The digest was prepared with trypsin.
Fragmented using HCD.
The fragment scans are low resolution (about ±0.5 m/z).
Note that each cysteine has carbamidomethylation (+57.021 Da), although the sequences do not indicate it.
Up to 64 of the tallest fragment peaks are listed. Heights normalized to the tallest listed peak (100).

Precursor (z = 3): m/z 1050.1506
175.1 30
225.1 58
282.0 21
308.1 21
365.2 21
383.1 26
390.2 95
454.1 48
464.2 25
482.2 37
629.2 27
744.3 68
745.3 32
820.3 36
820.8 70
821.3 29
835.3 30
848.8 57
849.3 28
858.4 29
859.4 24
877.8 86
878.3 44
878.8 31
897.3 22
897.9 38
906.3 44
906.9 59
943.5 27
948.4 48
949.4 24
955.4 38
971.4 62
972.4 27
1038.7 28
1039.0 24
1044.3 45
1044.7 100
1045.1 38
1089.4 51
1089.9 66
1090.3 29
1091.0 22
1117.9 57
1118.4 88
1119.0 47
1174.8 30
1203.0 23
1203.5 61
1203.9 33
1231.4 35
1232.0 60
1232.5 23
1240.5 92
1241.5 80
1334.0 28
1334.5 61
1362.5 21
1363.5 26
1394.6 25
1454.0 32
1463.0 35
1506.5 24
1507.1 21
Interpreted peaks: none
Candidates: no peptide assigned
Measured neutral mass: 3147.430 Da